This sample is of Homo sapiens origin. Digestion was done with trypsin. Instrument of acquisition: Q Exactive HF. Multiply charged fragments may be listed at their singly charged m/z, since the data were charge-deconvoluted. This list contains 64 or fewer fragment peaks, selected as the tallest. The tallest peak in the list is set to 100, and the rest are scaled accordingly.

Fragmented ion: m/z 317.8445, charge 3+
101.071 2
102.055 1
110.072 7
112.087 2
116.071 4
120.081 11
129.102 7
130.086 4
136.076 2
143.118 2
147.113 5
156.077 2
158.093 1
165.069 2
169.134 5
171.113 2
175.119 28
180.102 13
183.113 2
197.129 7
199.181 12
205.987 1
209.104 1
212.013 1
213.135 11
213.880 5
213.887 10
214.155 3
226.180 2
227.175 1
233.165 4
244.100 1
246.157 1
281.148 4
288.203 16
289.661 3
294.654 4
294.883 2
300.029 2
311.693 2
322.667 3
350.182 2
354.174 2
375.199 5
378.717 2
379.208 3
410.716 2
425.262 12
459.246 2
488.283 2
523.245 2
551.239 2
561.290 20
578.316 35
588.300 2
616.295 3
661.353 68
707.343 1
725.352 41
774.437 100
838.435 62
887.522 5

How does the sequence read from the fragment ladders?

Precursor at m/z 317.8445 and 3+, hence neutral mass 950.512 Da.

From a start of water plus a proton (19.018), the y ions read from the C-terminal end:
y1 175.119: +156.101 = R
y2 288.203: +113.084 = L/I
y3 425.262: +137.059 = H
y4 578.316: +153.054 = H(+15.99)
y5 725.352: +147.036 = M(+15.99)
y6 838.435: +113.083 = L/I
What is left from the last y ion to MH+: 113.08 = L/I

The peptide assignment is LLM[Oxidation]H[Oxidation]HIR, for which the calculated mass is 950.512 Da. These steps cannot tell L from I.

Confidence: fairly confident
Fragment matches:
mz,ion
175.119,y1
288.203,y2
425.262,y3
213.135,y3²⁺
578.316,y4
289.661,y4²⁺
725.352,y5
838.435,y6
227.175,b2
158.093,y1-NH3
561.290,y4-NH3
281.148,y4-NH3²⁺
661.353,y5-CH4SO
774.437,y6-CH4SO
199.181,a2
551.239,internal-LM[Oxidation]H[Oxidation]H
110.072,imm(H)
112.087,imm(R-NH3)